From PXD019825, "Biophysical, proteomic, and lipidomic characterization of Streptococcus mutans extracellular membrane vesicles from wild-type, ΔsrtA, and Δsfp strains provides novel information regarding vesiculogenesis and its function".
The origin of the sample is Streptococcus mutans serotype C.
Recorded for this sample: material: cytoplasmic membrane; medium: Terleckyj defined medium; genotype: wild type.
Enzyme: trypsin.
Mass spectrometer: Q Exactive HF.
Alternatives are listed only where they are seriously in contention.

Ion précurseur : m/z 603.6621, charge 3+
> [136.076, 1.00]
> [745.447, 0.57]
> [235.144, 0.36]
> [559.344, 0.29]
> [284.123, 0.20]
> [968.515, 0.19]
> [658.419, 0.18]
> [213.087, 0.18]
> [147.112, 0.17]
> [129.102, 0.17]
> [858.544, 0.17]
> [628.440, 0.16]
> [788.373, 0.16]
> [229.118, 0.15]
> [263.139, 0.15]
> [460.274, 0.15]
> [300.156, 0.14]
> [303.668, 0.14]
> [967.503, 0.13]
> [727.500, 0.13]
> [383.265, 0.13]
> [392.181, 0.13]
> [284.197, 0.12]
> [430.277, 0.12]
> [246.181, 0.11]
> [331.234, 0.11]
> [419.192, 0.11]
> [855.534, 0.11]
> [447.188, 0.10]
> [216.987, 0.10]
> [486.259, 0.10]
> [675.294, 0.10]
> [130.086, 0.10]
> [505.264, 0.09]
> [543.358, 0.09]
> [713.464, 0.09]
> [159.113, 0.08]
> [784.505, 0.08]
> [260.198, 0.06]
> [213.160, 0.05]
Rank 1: YVELPDAYLSVVEALK (confidence 99%)
Modified residues: none | Chemical formula: C85H133N17O26 | Monoisotopic mass: 1807.9608 Da | Error: +2.0 ppm | Intensity explained: 68% | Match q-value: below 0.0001 | Protein match: CTP synthase (pyrG, Q8DWG1) | Residues: 299-314 | Neutral mass: 1807.964 Da
Assigned peaks: {"y1-H2O": 129.102, "y1-NH3": 130.086, "imm Y": 136.076, "y1": 147.112, "int. PD": 213.087, "int. VE": 229.118, "a2": 235.144, "y2": 260.198, "b2": 263.139, "int. PDA": 284.123, "int. VEA": 300.156, "y3": 331.234, "b3": 392.181, "int. PDAY": 447.188, "y4": 460.274, "b4": 505.264, "y5": 559.344, "y6": 658.419, "y7": 745.447, "b7": 788.373, "y8": 858.544}